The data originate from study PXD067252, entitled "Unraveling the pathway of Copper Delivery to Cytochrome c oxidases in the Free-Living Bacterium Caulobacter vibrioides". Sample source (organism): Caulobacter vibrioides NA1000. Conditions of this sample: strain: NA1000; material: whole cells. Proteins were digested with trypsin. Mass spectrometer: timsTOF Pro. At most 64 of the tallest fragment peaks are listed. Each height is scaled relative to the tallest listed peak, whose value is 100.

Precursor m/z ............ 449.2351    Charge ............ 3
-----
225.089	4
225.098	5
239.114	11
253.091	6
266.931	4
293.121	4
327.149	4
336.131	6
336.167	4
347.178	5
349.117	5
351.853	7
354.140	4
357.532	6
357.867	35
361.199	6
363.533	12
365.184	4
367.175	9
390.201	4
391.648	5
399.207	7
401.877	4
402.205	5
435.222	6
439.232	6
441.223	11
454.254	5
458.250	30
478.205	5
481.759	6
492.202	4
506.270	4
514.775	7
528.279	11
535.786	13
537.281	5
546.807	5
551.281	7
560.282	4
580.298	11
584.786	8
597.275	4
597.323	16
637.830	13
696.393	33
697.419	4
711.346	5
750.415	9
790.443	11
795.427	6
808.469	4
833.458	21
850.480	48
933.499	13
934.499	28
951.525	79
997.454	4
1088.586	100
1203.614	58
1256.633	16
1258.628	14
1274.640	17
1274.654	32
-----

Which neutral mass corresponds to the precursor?
1344.683 Da; that is (m/z − 1.00728) times 3.

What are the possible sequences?
AADHTHVRPWR
Match probability: 0.99

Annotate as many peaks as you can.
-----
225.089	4 ?
225.098	5 int(DH-CO)
239.114	11 int(HT)
253.091	6 int(DH)
266.931	4 ?
293.121	4 ?
327.149	4 ?
336.131	6 int(DHT-H2O)
336.167	4 ?
347.178	5 ?
349.117	5 ?
351.853	7 ?
354.140	4 int(DHT)
357.532	6 ?
357.867	35 ?
361.199	6 y2
363.533	12 y8(3+)
365.184	4 ?
367.175	9 ?
390.201	4 ?
391.648	5 ?
399.207	7 ?
401.877	4 y9(3+)
402.205	5 ?
435.222	6 ?
439.232	6 ?
441.223	11 y3-NH3
454.254	5 ?
458.250	30 y3
478.205	5 b5-H2O
481.759	6 ?
492.202	4 ?
506.270	4 ?
514.775	7 ?
528.279	11 ?
535.786	13 y8-H2O(2+)
537.281	5 ?
546.807	5 ?
551.281	7 ?
560.282	4 ?
580.298	11 ?
584.786	8 ?
597.275	4 ?
597.323	16 y4-NH3
637.830	13 y10(2+)
696.393	33 y5-NH3
697.419	4 ?
711.346	5 ?
750.415	9 ?
790.443	11 ?
795.427	6 ?
808.469	4 ?
833.458	21 y6-NH3
850.480	48 y6
933.499	13 ?
934.499	28 y7-NH3
951.525	79 y7
997.454	4 ?
1088.586	100 y8
1203.614	58 y9
1256.633	16 y10-H2O
1258.628	14 ?
1274.640	17 ?
1274.654	32 y10
-----